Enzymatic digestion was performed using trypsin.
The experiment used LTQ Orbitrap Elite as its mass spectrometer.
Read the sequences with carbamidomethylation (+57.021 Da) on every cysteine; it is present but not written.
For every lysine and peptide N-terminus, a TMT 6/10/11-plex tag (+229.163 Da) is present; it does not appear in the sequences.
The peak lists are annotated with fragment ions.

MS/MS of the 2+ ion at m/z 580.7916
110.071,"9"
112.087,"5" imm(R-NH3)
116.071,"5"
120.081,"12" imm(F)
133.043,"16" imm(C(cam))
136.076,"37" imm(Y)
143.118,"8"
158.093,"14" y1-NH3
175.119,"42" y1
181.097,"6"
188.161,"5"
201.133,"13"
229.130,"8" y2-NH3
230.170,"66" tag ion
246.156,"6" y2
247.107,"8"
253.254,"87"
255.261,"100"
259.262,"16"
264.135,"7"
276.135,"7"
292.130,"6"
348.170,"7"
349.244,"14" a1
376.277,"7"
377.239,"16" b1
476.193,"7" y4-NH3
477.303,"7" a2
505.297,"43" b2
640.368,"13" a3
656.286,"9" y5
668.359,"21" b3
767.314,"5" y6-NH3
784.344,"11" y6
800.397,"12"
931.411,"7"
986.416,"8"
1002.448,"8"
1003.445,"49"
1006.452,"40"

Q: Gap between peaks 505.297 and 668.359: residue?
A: The observed gap, 163.062, agrees with the residue mass of tyrosine (Y), 163.063.

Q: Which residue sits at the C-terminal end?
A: Arginine (R).

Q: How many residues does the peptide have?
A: It has 7 residues.

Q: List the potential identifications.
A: FQYCSAR
Estimated probability: 99%

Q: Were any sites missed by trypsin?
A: There are none.